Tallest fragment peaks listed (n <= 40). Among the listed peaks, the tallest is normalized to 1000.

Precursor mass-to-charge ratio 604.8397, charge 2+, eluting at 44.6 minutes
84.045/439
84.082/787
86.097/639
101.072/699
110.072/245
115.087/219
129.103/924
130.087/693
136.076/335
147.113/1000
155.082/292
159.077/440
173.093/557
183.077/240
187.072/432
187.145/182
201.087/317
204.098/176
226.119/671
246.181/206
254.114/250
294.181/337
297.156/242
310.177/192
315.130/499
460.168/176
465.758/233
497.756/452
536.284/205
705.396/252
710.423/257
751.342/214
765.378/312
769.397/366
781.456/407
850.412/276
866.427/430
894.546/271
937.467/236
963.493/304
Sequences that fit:
1) DAQLAHDVLVK: 90%
Monoisotopic mass: 1207.6561 Da | Precursor error: +7.2 ppm | Share of listed intensity explained: 57% | Bonds covered: 8 of 10 | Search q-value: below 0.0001 | Protein match: Probable cytochrome P450 6d5 (Cyp6d5, Q9VFP1) | Position in protein: 82-92 | Order not shown by the fragments: D1-A2, H6-D7
Assigned peaks:
147.113 → y1
246.181 → y2
710.423 → y6
781.456 → y7
894.546 → y8
187.072 → b2
315.130 → b3
751.342 → b7
850.412 → b8
963.493 → b9
129.103 → y1-H2O
130.087 → y1-NH3
159.077 → a2
84.045 → immonium Q-NH3
84.082 → immonium K-NH3
86.097 → immonium L/I
101.072 → immonium Q
110.072 → immonium H

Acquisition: Material from Drosophila melanogaster was analysed. Recorded for this sample: material: flight muscle. Protease for the digest: trypsin. Setup: Q Exactive HF, HCD.